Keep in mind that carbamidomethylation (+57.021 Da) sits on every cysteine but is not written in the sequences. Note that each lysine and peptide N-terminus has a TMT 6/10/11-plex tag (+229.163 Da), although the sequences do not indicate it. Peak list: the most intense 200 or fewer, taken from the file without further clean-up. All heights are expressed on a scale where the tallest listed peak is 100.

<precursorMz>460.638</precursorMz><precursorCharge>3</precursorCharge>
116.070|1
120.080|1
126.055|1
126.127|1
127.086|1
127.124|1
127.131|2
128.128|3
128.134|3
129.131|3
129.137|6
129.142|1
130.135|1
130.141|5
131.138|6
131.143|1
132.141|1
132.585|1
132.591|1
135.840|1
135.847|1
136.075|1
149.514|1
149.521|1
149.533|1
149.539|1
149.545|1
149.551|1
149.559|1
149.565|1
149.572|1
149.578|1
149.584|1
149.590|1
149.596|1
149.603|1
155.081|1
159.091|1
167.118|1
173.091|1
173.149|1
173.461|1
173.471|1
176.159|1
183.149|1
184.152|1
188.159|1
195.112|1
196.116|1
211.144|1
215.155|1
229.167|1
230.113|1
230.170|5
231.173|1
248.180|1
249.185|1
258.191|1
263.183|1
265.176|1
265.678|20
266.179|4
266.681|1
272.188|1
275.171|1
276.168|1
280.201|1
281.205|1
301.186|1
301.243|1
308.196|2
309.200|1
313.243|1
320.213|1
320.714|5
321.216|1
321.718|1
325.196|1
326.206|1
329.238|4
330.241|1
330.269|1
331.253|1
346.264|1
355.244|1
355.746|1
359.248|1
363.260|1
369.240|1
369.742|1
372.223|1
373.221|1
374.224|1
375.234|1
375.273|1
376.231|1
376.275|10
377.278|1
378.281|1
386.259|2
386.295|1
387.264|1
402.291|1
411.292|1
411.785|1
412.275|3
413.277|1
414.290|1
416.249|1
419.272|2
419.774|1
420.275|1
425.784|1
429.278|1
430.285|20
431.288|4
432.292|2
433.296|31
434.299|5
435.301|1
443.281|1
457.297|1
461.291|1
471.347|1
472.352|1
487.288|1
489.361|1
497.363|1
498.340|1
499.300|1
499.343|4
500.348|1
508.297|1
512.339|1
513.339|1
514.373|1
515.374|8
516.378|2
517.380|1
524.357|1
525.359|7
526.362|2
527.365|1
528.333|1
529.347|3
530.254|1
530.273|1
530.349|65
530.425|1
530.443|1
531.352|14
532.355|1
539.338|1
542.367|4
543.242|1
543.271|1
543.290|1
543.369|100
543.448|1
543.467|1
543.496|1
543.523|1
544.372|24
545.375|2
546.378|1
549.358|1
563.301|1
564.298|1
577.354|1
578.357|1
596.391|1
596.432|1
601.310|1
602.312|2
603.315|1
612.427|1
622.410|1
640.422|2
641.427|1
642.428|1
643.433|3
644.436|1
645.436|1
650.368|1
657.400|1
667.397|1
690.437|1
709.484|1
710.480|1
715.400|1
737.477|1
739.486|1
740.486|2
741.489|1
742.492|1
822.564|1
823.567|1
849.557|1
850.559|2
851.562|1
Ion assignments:
376.275 → y1
433.296 → y2
530.349 → y3
265.678 → y3(2+)
643.433 → y4
740.486 → y5
419.272 → y6(2+)
329.238 → b1
430.285 → b2
543.369 → b3
640.422 → b4
737.477 → b5
850.559 → b6
359.248 → y1-NH3
512.339 → y3-H2O
412.275 → b2-H2O
525.359 → b3-H2O
622.410 → b4-H2O
301.243 → a1
402.291 → a2
515.374 → a3
612.427 → a4
709.484 → a5
822.564 → a6
127.086 → internal PG-CO
155.081 → internal PG
167.118 → internal PP-CO
183.149 → internal IP-CO
195.112 → internal PP
211.144 → internal IP
308.196 → internal IPP
230.170 → tag ion
126.127 → reporter
127.124 → reporter
127.131 → reporter
128.128 → reporter
128.134 → reporter
129.131 → reporter
129.137 → reporter
129.142 → reporter
130.135 → reporter
130.141 → reporter
131.138 → reporter
131.143 → reporter
132.141 → reporter M+1
184.152 → internal IP-CO M+1
196.116 → internal PP M+1
231.173 → tag ion M+1
266.179 → y3(2+) M+1
266.681 → y3(2+) M+2
309.200 → internal IPP M+1
330.241 → b1 M+1
377.278 → y1 M+1
378.281 → y1 M+2
413.277 → b2-H2O M+1
419.774 → y6(2+) M+1
420.275 → y6(2+) M+2
431.288 → b2 M+1
432.292 → b2 M+2
434.299 → y2 M+1
435.301 → y2 M+2
513.339 → y3-H2O M+1
516.378 → a3 M+1
517.380 → a3 M+2
526.362 → b3-H2O M+1
527.365 → b3-H2O M+2
531.352 → y3 M+1
532.355 → y3 M+2
641.427 → b4 M+1
642.428 → b4 M+2
644.436 → y4 M+1
645.436 → y4 M+2
741.489 → y5 M+1
742.492 → y5 M+2
823.567 → a6 M+1
851.562 → b6 M+1
Top hit: VTIPPLPGK, very strong
PTMs: only the fixed ones
Elemental formula: C60[13C]8H116N12[15N]2O15
Calculated mass: 1378.8954 Da
Cleavages seen: 8 of 8
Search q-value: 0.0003
Source protein: Sorting nexin-3 (CTHT_0011560, G0S0X3)
Position in protein: 135-143
Organism: Chaetomium thermophilum
Observed mass: 1378.892 Da
Order not fixed by the main ion series: none

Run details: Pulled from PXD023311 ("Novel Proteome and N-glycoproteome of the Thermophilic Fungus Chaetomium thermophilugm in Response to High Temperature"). The material is from Thermochaetoides thermophila. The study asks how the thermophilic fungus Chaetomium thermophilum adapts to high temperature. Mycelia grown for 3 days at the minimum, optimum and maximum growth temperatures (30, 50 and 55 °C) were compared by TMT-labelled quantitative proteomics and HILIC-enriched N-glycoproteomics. Recorded for this sample: strain: CGMCC 3.17990; material: mycelium; medium: CCM medium; time: 3 days growth; temperature: 30, 50 and 55 °C mixed in one TMT set; fraction: 12. Digestion: trypsin. Instrument and fragmentation method: Q Exactive Plus, HCD.